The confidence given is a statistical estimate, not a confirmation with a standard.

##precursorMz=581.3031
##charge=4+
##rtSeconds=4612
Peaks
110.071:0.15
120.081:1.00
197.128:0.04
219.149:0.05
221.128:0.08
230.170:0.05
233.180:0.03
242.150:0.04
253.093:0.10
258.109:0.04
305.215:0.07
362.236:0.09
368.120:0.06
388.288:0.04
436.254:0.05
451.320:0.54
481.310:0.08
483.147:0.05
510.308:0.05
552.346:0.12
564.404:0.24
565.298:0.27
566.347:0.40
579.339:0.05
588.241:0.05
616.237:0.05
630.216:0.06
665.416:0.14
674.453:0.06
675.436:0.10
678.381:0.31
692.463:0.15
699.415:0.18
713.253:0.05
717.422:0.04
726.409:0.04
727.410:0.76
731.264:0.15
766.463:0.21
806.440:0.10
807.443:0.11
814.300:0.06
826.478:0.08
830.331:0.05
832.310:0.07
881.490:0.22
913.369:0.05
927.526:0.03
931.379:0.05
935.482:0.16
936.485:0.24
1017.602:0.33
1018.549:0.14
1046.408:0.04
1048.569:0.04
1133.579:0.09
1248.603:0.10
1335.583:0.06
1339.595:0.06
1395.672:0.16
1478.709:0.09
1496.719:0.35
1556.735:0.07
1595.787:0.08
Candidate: [TMTpro]-GFAFVTFDDHDTVDK[TMTpro] [secure]
Monoisotopic mass: 2321.1825 Da | Error: +0.3 ppm | Share of listed intensity explained: 60% | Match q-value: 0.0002 | Measured neutral mass: 2321.183 Da
Marked peaks: 110.071 -> imm H; 120.081 -> imm F; 253.093 -> internal DH; 305.215 -> tag ion; 362.236 -> b1; 368.120 -> internal DDH; 451.320 -> y1; 481.310 -> a2; 483.147 -> internal DDHD; 552.346 -> a3; 566.347 -> y2; 665.416 -> y3; 699.415 -> a4; 727.410 -> b4; 766.463 -> y4; 826.478 -> b5; 881.490 -> y5; 927.526 -> b6; 1018.549 -> y6; 1133.579 -> y7; 1248.603 -> y8; 1395.672 -> y9; 1478.709 -> y10-H2O; 1496.719 -> y10; 1556.735 -> b11; 1595.787 -> y11

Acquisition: The sample derives from Rattus norvegicus. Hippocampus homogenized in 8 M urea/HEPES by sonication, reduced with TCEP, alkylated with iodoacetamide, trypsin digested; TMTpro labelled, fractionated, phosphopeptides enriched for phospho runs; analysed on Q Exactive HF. Sample conditions: material: hippocampus; time: aged (70 weeks old at start); tmt mix: ethanol gavage and water gavage rats; fraction: 4. Protein digestion was performed with trypsin. MS instrument: Q Exactive HF.